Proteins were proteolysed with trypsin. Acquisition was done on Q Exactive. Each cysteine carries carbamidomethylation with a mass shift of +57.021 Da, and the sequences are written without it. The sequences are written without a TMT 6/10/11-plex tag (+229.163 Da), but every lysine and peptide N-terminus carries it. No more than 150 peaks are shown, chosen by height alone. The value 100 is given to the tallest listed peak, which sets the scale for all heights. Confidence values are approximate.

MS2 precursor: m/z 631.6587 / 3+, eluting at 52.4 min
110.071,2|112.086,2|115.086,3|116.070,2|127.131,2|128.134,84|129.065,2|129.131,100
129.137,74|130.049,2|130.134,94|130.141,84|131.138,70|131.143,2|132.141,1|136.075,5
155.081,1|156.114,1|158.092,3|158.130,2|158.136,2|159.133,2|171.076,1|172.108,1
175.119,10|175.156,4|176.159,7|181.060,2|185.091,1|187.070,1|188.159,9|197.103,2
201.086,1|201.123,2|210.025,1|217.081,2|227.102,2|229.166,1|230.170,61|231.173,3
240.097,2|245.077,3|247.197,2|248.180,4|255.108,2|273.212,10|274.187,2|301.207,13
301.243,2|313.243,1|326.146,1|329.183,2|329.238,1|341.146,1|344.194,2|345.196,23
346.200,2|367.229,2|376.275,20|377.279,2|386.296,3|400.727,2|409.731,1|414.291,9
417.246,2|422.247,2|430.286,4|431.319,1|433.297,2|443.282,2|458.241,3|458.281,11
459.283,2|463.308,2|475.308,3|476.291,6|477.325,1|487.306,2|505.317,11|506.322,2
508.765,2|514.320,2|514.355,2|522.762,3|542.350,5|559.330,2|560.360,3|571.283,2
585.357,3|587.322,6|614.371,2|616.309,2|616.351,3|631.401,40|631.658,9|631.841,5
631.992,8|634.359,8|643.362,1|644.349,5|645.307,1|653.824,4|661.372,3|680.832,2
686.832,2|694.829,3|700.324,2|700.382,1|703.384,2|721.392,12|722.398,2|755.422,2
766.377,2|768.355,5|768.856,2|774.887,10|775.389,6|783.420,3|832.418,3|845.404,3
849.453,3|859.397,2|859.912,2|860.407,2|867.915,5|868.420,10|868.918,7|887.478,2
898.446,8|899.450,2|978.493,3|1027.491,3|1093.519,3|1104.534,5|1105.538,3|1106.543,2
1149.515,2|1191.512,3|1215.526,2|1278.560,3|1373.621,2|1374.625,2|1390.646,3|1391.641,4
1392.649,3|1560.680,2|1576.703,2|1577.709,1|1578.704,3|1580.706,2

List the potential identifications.
DLQ(+0.98)GRDEQSEEK
Confidence: 99%

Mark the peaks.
[(376.275, "y1"), (505.317, "y2"), (634.359, "y3"), (721.392, "y4"), (849.453, "y5"), (978.493, "y6"), (1093.519, "y7"), (653.824, "y9^2"), (774.887, "y11^2"), (345.196, "b1"), (458.281, "b2"), (587.322, "b3"), (644.349, "b4"), (400.727, "b5^2"), (458.241, "b6^2"), (522.762, "b7^2"), (694.829, "b10^2"), (487.306, "y2-18"), (616.351, "y3-18"), (703.384, "y4-18"), (832.418, "y5-17"), (616.309, "y8-18^2"), (645.307, "y9-17^2"), (766.377, "y11-17^2"), (783.420, "b5-17"), (898.446, "b6-17"), (1027.491, "b7-17"), (430.286, "a2"), (559.330, "a3"), (631.658, "prec^3"), (112.086, "R-17 immonium"), (230.170, "whole tag"), (127.131, "tag reporter"), (128.134, "tag reporter"), (129.131, "tag reporter"), (129.137, "tag reporter"), (130.134, "tag reporter"), (130.141, "tag reporter"), (131.138, "tag reporter"), (131.143, "tag reporter"), (132.141, "tag reporter+i"), (231.173, "whole tag+i"), (346.200, "b1+i"), (377.279, "y1+i"), (459.283, "b2+i"), (506.322, "y2+i"), (631.992, "prec^3+i"), (722.398, "y4+i"), (775.389, "y11^2+i"), (899.450, "b6-17+i")]

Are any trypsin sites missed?
The number of missed sites is 1: after R5.

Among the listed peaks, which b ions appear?
b1, b2, b3, b4, b5, b6, b7 and b10.

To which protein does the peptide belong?
Myosin-9 (MYH9, P35579), residues 1572 to 1583.